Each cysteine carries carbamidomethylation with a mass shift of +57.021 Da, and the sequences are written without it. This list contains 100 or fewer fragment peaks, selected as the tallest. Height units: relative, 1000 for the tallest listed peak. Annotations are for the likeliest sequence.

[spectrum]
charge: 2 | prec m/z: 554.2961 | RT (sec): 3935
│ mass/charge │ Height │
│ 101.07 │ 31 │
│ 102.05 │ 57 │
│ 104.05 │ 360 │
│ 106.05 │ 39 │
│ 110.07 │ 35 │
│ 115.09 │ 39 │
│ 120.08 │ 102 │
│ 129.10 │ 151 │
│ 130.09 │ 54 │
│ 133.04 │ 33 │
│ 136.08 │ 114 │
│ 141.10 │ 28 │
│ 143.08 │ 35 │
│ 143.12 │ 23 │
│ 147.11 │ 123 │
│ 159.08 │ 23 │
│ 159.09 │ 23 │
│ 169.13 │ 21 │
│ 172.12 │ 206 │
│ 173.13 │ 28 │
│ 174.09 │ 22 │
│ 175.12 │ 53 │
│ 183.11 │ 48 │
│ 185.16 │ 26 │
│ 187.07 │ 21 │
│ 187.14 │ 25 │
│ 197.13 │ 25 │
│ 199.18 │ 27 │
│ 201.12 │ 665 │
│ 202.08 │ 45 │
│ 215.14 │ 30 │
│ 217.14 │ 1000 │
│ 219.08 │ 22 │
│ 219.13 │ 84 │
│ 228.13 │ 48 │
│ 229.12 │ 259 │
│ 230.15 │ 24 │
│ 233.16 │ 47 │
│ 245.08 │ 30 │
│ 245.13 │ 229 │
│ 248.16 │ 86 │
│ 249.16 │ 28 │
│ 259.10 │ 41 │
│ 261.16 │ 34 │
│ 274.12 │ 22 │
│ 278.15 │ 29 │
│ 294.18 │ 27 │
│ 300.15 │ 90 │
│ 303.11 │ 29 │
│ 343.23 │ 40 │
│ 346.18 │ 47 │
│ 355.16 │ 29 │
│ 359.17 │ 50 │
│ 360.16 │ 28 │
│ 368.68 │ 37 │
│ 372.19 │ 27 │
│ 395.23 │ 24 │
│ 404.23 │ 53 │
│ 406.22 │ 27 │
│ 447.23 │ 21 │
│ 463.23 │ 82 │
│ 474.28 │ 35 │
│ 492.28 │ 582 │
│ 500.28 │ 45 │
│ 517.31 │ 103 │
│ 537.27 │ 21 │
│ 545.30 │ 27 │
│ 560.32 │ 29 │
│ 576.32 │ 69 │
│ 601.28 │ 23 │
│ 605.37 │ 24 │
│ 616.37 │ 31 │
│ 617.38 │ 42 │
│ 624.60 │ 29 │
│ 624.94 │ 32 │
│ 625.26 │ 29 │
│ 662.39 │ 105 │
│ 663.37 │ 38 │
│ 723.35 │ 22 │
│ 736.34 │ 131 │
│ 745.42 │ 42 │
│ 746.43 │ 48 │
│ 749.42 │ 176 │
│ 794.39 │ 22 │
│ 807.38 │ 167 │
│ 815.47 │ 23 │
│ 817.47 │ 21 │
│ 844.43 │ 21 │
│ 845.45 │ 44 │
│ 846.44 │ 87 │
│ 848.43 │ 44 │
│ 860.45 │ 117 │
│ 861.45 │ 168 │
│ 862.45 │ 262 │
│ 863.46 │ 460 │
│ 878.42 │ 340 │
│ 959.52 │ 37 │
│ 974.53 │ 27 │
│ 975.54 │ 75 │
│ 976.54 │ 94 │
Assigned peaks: 147.11: y1 | 248.16: y2 | 395.23: y3 | 492.28: y4 | 662.39: y6 | 749.42: y7 | 863.46: y8 | 976.54: y9 | 245.13: b2 | 359.17: b3 | 129.10: y1-H2O | 130.09: y1-NH3 | 230.15: y2-H2O | 474.28: y4-H2O | 294.18: y5-H2O 2+ | 845.45: y8-H2O | 846.44: y8-NH3 | 959.52: y9-NH3 | 217.14: a2 | 545.30: precursor-H2O 2+ | 174.09: int(NS-CO) | 202.08: int(NS) | 228.13: int(LN) | 259.10: int(NSG) | 372.19: int(LNSG) | 104.05: immonium M | 120.08: immonium F
ID: MLNSGIPFTK
Reliability: 0.99
Alternatives: nothing close
Modified residues: none | Error: -1.6 ppm | Intensity explained: 46% | Bonds covered: 8 of 9 | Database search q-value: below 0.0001
Likely co-fragmented peptide: DIAACLGQMK (2+), giving 229.12: b2 | 278.15: y2 | 300.15: b3 | 463.23: y4 | 576.32: y5 | 736.34: y6 | 807.38: y7 | 878.42: y8

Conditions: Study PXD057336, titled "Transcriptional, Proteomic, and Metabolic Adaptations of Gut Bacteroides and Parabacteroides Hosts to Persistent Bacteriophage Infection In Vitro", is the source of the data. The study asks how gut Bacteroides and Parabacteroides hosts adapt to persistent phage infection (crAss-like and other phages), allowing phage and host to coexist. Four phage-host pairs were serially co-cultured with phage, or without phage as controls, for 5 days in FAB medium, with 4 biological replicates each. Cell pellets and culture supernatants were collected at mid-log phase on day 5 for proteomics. Protease used: trypsin. Mass spectrometer: Orbitrap Exploris 480. Fragmentation method: HCD.